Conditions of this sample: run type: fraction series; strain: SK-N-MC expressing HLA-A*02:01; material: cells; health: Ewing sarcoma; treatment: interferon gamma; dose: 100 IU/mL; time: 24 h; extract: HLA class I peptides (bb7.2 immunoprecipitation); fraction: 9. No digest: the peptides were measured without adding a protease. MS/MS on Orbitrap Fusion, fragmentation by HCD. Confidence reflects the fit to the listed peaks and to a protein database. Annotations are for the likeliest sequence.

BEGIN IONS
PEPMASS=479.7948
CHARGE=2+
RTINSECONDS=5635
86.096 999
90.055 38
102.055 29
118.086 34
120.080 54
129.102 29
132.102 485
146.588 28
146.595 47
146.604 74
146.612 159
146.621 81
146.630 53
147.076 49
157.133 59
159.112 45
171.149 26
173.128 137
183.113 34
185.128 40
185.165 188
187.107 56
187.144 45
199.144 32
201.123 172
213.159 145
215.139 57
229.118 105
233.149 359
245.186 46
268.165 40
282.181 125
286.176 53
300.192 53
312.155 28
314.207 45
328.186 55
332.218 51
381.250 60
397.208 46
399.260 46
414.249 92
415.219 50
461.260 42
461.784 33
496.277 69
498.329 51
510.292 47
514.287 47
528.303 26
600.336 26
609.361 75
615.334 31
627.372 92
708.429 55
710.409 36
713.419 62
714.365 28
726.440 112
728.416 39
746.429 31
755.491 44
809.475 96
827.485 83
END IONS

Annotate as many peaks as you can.
immonium L/I (86.096), immonium E (102.055), y1 (132.102), internal SV-CO (159.112), internal VV-CO (171.149), internal LS-CO (173.128), internal LS-H2O (183.113), a2 (185.165), internal SV (187.107), internal VV (199.144), internal LS (201.123), b2 (213.159), y2-H2O (215.139), internal VE (229.118), y2 (233.149), internal SVV-H2O (268.165), b3-H2O (282.181), internal SVV (286.176), b3 (300.192), y3-H2O (314.207), internal VVE (328.186), y3 (332.218), b4-H2O (381.250), b4 (399.260), internal SVVE (415.219), y4 (461.260), b5 (498.329), b6-H2O (609.361), b6 (627.372), b7-H2O (708.429), b7 (726.440), y7-H2O (728.416), y7 (746.429), b8-H2O (809.475), b8 (827.485)

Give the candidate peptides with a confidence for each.
VLSVVEVTL
Certainty: very strong